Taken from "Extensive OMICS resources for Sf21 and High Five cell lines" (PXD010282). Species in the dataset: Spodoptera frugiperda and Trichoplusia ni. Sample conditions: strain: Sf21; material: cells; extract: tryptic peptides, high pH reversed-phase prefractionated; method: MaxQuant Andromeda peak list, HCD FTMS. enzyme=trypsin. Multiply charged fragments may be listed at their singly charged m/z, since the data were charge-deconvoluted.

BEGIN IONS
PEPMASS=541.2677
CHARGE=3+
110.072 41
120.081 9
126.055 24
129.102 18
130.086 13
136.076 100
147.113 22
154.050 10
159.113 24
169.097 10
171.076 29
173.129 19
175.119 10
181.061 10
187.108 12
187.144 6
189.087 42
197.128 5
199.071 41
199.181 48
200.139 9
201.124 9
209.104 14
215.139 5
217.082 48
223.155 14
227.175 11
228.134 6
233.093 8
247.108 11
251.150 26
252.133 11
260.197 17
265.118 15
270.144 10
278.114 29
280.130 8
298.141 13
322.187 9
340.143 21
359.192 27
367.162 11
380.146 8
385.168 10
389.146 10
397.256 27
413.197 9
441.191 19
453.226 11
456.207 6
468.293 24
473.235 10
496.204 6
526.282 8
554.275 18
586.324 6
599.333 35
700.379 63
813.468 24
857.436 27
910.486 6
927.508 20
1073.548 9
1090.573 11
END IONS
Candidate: ESVSEYNLTMAHLK (prob. 0.99)
Intensity explained: 68%
Order not shown by the fragments: E1-S2, V3-E5
Fragment annotation:
147.113 → y1
260.197 → y2
397.256 → y3
468.293 → y4
599.333 → y5
700.379 → y6
813.468 → y7
927.508 → y8
1090.573 → y9
217.082 → b2
129.102 → y1-H2O
130.086 → y1-NH3
910.486 → y8-NH3
1073.548 → y9-NH3
199.071 → b2-H2O
298.141 → b3-H2O
385.168 → b4-H2O
189.087 → a2
159.113 → SV-CO internal
169.097 → SV-H2O internal
187.108 → SV internal
187.144 → LT-CO internal
197.128 → LT-H2O internal
200.139 → NL-CO internal
209.104 → AH internal
215.139 → LT internal
223.155 → HL-CO internal
228.134 → NL internal
251.150 → HL internal
278.114 → YN internal
322.187 → AHL internal
340.143 → MAH internal
380.146 → SEY internal
441.191 → TMAH internal
453.226 → MAHL internal
110.072 → H immonium
136.076 → Y immonium